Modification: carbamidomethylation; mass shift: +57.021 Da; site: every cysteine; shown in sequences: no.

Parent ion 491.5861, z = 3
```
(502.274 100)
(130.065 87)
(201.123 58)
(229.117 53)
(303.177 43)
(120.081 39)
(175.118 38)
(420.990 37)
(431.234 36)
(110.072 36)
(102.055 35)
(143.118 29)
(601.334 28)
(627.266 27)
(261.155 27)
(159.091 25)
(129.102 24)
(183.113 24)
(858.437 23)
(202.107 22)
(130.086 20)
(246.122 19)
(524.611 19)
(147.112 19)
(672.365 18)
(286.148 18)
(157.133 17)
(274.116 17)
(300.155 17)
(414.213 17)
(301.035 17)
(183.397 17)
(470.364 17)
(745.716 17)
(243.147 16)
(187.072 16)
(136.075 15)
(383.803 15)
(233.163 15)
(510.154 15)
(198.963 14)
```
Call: VESWIGEAVAQGAR
Conf.: very high
Could also be: none in contention
Share of listed intensity explained: 41% | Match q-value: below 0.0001 | Source protein: NAD-dependent aldehyde dehydrogenase (NITMOv2_4299, A0A0K2GIB6) | Position in protein: 333-346 | Species: Nitrospira moscoviensis | Neutral mass: 1471.736 Da | Residues whose order the peaks leave open: V1-E2, S3-I5, G6-A8, G12-A13
Fragment matches:
175.12  y1
303.18  y3
431.23  y4
502.27  y5
601.33  y6
858.44  y9
229.12  b2
286.15  y3-NH3
201.12  a2
300.16  int IGE
102.06  imm(E)
159.09  imm(W)

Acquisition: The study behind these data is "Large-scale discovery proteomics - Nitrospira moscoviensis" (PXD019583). Organism of origin: Nitrospira moscoviensis. Digestion of the proteins employed trypsin. Acquired on Q Exactive.